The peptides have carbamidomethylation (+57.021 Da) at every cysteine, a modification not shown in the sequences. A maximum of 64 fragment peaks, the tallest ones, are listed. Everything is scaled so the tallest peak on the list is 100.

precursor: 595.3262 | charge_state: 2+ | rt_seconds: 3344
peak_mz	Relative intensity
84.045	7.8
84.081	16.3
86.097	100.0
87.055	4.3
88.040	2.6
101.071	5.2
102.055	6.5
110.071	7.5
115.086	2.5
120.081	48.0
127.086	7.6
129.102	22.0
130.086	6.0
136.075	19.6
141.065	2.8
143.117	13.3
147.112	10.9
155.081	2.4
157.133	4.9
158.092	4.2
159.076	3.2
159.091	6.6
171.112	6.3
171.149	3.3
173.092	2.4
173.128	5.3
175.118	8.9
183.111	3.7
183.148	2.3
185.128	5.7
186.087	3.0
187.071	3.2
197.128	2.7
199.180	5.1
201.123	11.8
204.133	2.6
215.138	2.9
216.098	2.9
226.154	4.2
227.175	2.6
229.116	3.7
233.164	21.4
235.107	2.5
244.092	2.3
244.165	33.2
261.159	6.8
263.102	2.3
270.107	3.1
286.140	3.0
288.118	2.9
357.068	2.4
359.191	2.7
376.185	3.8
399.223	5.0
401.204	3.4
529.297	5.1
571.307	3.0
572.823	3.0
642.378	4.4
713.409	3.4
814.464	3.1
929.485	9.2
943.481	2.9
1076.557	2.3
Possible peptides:
- LFDTALGLDPK | 0.99
PTMs: none
Theoretical neutral mass: 1188.6390 Da
Bonds covered: 9 of 10
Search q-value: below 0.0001
Protein match: Ancillary SecYEG translocon subunit/Cell division coordinator CpoB TPR domain-containing protein (PTTT1_LOCUS40131, A0A8J9SBI4)
Position in protein: 301-311
Species: Phaeodactylum tricornutum
Measured neutral mass: 1188.638 Da
Assigned peaks:
84.081  Imm-K-NH3
86.097  Imm-L/I
88.040  Imm-D
120.081  Imm-F
129.102  y1-H2O
130.086  y1-NH3
143.117  int. LG-CO
147.112  y1
155.081  int. TA-H2O
157.133  int. AL-CO
171.112  int. LG
173.092  int. TA
185.128  int. AL
201.123  int. LD-CO
226.154  y2-H2O
229.116  int. LD
233.164  a2
235.107  int. FD-CO
244.165  y2
261.159  b2
263.102  int. FD
270.107  int. DTA-H2O
286.140  int. GLD
288.118  int. DTA
359.191  y3
376.185  b3
399.223  y8-NH3^2
401.204  int. DTAL
529.297  y5
642.378  y6
713.409  y7
814.464  y8
929.485  y9
1076.557  y10

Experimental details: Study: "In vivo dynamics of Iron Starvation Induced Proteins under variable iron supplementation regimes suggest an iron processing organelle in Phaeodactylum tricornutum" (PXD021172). Source organism: Phaeodactylum tricornutum. Experimental condition: material: cells. The peptides come from proteins digested with trypsin. The mass spectrometer used for acquisition was Q Exactive Plus.